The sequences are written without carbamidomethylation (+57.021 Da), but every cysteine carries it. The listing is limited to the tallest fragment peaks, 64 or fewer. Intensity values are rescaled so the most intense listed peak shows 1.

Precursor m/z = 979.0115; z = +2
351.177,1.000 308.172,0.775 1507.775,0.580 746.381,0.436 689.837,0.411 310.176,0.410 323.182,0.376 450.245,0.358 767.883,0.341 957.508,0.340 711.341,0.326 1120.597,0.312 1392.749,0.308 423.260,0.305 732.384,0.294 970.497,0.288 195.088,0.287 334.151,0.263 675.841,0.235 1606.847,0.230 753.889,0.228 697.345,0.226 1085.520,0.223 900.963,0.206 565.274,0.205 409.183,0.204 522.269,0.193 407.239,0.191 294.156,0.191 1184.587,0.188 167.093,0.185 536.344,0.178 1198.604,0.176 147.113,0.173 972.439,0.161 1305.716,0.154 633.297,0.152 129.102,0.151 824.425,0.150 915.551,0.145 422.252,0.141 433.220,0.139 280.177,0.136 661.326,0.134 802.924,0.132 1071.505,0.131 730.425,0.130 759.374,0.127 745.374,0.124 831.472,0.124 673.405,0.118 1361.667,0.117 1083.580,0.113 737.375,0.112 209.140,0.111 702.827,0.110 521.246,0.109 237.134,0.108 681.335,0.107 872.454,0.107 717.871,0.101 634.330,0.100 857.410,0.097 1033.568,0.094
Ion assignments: y1 +K 147.113 | y2 +Y 310.176 | y3 +I 423.260 | y4 +L 536.344 | y5 +H 673.405 | y6 +G 730.425 | y7 +T 831.472 | y9 +TT 1033.568 | y10 +S 1120.597 | y12 +GK 1305.716 | y13 +S 1392.749 | y14 +D 1507.775 | y15 +V 1606.847 | y16²⁺ +H 872.454 | y17²⁺ +G 900.963 | b3 +[+43.0058]-IGH 351.177 | b4 +V 450.245 | b5 +D 565.274 | b14²⁺ 711.341 | b15²⁺ +L 767.883 | b16²⁺ +I 824.425 | b14-NH3²⁺ 702.827 | b15-NH3²⁺ 759.374 | a1 129.102 | a3 323.182 | a4 422.252 | parent-NH3²⁺ 970.497 | int. GH-CO 167.093 | int. GH 195.088 | int. HV-CO 209.140 | int. HV 237.134 | int. GHV 294.156 | int. GHL 308.172 | int. GHVD 409.183
Possible sequences:
  [+43.0058]-IGHVDSGKSTTTGHLIYK (prob. 99%)
PTMs: carbamylation on the N-terminus | Calculated mass: 1956.0065 Da | Order taken from the database: G7-K8

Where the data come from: This sample is of Homo sapiens origin. The sample: clinical group: histologically normal; time: adult; material: natural killer cells; extract: basic reversed-phase peptide fractionation; method: basic reversed-phase fractionation, LTQ Orbitrap Elite; fraction: 12. Precursor fragmentation: HCD.